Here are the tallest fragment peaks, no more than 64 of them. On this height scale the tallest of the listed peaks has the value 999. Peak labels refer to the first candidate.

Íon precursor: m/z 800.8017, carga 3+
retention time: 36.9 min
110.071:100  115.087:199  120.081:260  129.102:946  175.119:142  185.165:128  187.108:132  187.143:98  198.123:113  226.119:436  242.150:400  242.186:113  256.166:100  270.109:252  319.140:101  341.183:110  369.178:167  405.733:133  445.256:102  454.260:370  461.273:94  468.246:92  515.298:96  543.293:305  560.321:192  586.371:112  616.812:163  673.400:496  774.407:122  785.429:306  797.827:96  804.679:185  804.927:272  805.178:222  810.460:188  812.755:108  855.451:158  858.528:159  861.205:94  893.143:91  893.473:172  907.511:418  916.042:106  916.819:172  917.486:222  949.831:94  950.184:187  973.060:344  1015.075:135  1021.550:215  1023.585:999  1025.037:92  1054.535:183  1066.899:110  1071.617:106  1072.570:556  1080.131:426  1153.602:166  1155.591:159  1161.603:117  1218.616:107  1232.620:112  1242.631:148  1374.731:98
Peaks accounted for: [(461.273, "y(4)"), (858.528, "y(14)^2"), (916.042, "y(15)^2 +D"), (973.060, "y(16)^2 +N"), (1023.585, "y(17)^2 +T"), (1080.131, "y(18)^2 +L"), (242.150, "b(3) +AGL"), (129.102, "y(1)-H2O"), (1015.075, "y(17)-NH3^2"), (1071.617, "y(18)-NH3^2"), (120.081, "immonium F")]
Best match: AGLLTNDFLLLRELELKKGEK
Probability correct: 90%
Elemental formula: C109H186N28O32 | Calculated monoisotopic mass: 2399.3788 Da | Precursor mass error: +1.9 ppm | Share of listed intensity explained: 30% | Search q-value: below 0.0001 | Protein's organism: Akkermansia muciniphila

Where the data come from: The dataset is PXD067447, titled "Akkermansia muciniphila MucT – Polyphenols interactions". Species of origin: Akkermansia muciniphila ATCC BAA-835. Experimental condition: strain: MucT (ATCC BAA-835); material: cells; medium: basal medium; treatment: vehicle control; time: 21 h. Digestion protease: trypsin. These are HCD spectra acquired on Orbitrap Exploris 480.